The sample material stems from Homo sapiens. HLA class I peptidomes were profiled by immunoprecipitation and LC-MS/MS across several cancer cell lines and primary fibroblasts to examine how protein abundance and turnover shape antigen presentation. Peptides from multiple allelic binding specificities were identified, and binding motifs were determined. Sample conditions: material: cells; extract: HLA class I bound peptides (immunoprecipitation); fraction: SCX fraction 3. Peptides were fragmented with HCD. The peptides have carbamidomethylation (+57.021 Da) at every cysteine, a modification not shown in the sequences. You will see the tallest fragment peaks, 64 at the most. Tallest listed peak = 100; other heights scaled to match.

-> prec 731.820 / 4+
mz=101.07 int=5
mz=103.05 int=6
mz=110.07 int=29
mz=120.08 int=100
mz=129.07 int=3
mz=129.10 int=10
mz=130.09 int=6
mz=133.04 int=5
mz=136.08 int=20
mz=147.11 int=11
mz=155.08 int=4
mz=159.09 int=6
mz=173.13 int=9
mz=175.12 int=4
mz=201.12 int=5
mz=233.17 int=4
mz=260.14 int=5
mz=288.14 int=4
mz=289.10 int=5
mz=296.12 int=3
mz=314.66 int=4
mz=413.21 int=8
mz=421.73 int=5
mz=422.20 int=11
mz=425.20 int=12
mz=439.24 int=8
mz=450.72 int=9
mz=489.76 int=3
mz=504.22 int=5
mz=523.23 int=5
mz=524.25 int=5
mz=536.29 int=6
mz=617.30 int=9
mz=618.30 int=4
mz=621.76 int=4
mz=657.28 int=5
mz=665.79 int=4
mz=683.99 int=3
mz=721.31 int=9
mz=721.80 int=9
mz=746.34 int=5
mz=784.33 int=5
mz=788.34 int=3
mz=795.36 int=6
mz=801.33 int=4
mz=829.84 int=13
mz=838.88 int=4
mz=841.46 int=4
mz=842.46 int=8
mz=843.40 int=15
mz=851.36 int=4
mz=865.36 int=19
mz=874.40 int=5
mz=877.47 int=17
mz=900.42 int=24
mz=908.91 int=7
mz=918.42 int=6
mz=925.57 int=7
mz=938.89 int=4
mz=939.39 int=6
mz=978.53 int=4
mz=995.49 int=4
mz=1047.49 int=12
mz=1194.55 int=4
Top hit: TWHPEHFFCAQCGAFFGPEGFHEK picked at isotope +1
Probability correct: 90%
Formula: C136H175N35O35S2
Calculated monoisotopic mass: 2922.2431 Da
Share of listed intensity explained: 68%
Bond coverage: 16 of 23
Taxon: Homo sapiens
Precursor neutral mass: 2923.251 Da (M+1 peak)
Identified fragments: 101.07 (immonium Q) | 110.07 (immonium H) | 120.08 (immonium F) | 129.07 (int. GA) | 129.10 (y1-18) | 130.09 (y1-17) | 133.04 (immonium C(cam)) | 147.11 (y1) | 155.08 (int. GP) | 159.09 (immonium W) | 260.14 (a2) | 288.14 (b2) | 289.10 (int. QC) | 413.21 (y3) | 422.20 (y7^2+) | 425.20 (b3) | 450.72 (y8^2+) | 524.25 (y9^2+) | 617.30 (y5) | 621.76 (b9^2+) | 657.28 (b10^2+) | 721.31 (b11^2+) | 721.80 (b11^2+ M+1) | 746.34 (y6) | 788.34 (b6) | 801.33 (b12^2+) | 829.84 (b13^2+) | 843.40 (y7) | 865.36 (b14^2+) | 900.42 (y8) | 938.89 (b15^2+) | 939.39 (b15^2+ M+1) | 1047.49 (y9) | 1194.55 (y10)